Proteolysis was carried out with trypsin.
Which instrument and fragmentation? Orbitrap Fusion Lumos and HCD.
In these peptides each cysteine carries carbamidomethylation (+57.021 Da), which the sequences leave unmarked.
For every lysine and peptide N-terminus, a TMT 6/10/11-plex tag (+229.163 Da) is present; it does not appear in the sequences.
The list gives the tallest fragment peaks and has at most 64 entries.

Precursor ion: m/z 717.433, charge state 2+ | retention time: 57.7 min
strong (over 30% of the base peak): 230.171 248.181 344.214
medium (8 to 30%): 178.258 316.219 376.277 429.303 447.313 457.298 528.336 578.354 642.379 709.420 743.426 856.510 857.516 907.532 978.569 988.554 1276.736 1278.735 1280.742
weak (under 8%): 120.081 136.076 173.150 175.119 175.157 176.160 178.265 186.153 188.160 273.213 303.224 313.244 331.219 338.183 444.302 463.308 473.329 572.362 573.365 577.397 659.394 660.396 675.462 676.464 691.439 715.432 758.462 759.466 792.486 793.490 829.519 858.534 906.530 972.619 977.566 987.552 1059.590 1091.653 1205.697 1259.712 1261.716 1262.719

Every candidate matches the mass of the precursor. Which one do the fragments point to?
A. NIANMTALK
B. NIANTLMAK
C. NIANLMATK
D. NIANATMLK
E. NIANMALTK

Select B (NIANTLMAK). Compare the matched b and y ions: 8 for A, 14 for B, 8 for C, 8 for D and 8 for E.

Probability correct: 99%
Annotation: [(376.277, "y1+"), (447.313, "y2+"), (578.354, "y3+"), (691.439, "y4+"), (792.486, "y5+"), (906.530, "y6+"), (977.566, "y7+"), (344.214, "b1+"), (457.298, "b2+"), (528.336, "b3+"), (642.379, "b4+"), (743.426, "b5+"), (856.510, "b6+"), (987.552, "b7+"), (316.219, "a1+"), (429.303, "a2+"), (715.432, "a5+"), (230.171, "tag ion")]